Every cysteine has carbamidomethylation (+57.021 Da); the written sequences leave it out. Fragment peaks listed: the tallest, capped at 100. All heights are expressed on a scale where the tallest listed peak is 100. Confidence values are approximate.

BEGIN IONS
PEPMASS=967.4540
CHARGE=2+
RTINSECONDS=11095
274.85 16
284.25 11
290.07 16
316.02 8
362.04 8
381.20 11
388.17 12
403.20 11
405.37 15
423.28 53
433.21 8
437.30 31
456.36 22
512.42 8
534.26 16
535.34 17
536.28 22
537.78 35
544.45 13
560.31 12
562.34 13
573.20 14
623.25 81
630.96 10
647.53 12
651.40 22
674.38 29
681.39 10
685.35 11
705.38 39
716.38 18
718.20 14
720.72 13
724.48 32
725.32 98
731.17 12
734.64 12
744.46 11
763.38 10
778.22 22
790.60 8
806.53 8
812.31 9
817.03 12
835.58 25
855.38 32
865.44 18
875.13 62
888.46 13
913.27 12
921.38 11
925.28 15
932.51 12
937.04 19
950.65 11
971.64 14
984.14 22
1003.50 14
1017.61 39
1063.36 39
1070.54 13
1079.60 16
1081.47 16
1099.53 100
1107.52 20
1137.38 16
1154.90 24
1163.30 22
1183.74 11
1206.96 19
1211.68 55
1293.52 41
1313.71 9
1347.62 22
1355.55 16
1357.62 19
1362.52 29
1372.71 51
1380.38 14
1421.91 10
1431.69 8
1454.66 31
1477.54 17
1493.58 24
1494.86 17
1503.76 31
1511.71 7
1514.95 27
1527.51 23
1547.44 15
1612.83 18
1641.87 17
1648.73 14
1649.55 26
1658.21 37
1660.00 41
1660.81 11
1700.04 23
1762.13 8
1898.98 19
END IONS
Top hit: SVVFECLEDMTSIFEK
Match confidence: 95%
Molecular formula: C85H132N18O29S2
Theoretical neutral mass: 1932.8849 Da
Precursor error: +4.4 ppm
Matched intensity: 28%
Cleavages seen: 9 of 15
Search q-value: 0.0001
Residues whose order the peaks leave open: S1-V3, C6-L7, E8-D9, F14-K16
Peak annotations: {"405.37": "a4 or y3-H2O", "423.28": "y3", "433.21": "b4", "534.26": "a5", "536.28": "y4", "544.45": "b5-H2O", "562.34": "b5", "623.25": "y5", "724.48": "y6", "835.58": "b7", "855.38": "y7", "1079.60": "b9", "1081.47": "y9-H2O", "1099.53": "y9", "1293.52": "b11-H2O", "1355.55": "y11-NH3", "1372.71": "y11", "1493.58": "b13-H2O", "1511.71": "b13", "1648.73": "y13"}

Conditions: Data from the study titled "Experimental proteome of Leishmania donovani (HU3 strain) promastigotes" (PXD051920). Taxon: Leishmania donovani. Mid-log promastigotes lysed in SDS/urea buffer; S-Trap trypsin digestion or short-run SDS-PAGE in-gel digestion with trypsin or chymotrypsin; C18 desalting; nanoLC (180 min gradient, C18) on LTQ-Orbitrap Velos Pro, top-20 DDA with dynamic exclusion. Sample details: strain: HU3; material: promastigote cells; time: mid-logarithmic growth phase; medium: RPMI with 10% fetal bovine serum and hemin. Protease used: trypsin. Source instrument: LTQ Orbitrap Velos. Expect fragment mass errors of up to 0.5 m/z.